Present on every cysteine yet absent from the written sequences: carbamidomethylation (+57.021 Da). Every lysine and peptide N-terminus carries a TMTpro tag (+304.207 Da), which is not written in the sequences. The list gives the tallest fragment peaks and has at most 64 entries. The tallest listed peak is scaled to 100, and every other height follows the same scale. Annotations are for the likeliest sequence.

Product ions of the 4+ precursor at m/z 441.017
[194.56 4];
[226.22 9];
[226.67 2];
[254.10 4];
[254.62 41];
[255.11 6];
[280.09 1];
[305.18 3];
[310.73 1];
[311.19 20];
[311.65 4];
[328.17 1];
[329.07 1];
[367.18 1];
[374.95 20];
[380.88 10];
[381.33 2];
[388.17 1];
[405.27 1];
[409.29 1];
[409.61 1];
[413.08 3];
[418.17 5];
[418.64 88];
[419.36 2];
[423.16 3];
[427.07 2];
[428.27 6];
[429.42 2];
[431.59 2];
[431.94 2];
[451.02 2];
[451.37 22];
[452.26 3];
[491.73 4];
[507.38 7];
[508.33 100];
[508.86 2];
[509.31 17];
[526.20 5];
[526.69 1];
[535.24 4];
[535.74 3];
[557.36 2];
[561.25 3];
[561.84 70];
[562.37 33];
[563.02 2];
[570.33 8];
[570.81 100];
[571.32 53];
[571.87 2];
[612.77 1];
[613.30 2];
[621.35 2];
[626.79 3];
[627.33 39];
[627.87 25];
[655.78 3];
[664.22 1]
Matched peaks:
508.33 y2
570.81 b9++
561.84 b9-H2O++
627.33 b10++
451.37 y1
311.19 y3++
226.22 y1++
452.26 y1 13C
Top hit: AAAHDVLSALGK (prob. 95%)
Elemental formula: C66[13C]14H135N17[15N]4O22 | Calculated monoisotopic mass: 1760.0442 Da | Matched intensity: 47% | Cleavages seen: 3 of 11 | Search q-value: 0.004 | Observed mass: 1760.039 Da | Residues the ladder does not order: A1-A9

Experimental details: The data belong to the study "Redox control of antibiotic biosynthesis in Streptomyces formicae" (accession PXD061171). The sample was sourced from Streptomyces formicae. Proteolytic enzyme: trypsin. Instrument: Orbitrap Eclipse (fragmentation by CID). Low-resolution MS/MS; allow 0.5 m/z on fragment masses.